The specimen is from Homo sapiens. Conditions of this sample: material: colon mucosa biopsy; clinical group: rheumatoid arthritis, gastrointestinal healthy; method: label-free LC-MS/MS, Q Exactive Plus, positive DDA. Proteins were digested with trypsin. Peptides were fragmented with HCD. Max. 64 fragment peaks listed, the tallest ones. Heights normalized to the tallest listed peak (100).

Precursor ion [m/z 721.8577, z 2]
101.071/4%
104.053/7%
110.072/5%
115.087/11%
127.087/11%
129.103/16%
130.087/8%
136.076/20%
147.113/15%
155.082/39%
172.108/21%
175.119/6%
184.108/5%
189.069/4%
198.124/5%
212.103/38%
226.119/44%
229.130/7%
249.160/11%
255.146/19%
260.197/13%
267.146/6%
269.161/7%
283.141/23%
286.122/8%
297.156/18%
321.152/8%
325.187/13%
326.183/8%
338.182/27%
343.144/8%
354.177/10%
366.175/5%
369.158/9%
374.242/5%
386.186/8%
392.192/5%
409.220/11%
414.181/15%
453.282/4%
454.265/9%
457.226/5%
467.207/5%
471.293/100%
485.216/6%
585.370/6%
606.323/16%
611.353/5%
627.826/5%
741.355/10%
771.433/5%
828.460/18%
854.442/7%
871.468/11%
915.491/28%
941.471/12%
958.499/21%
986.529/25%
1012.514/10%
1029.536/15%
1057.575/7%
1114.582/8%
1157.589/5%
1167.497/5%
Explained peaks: 147.113: y(1); 260.197: y(2); 374.242: y(3); 471.293: y(4); 871.468: y(8); 958.499: y(9); 1029.536: y(10); 1157.589: y(12); 627.826: y(13)^2; 189.069: b(2); 286.122: b(3); 343.144: b(4); 414.181: b(5); 485.216: b(6); 129.103: y(1)-H2O; 130.087: y(1)-NH3; 453.282: y(4)-H2O; 454.265: y(4)-NH3; 611.353: y(5)-NH3; 854.442: y(8)-NH3; 941.471: y(9)-NH3; 1012.514: y(10)-NH3; 467.207: b(6)-H2O; 386.186: a(5); 457.226: a(6); 212.103: internal-GPG; 226.119: internal-PGA; 283.141: internal-GPGA; 297.156: internal-PGAA; 325.187: internal-PNL; 104.053: immonium M
Putative peptide: MGPGAASGGER(cit)PNLK, 0.95
Modifications: citrullination on R11; Monoisotopic mass: 1441.6984 Da; Precursor mass error: +1.7 ppm; Explained intensity: 54%; Bonds covered: 10 of 14; Neutral mass: 1441.701 Da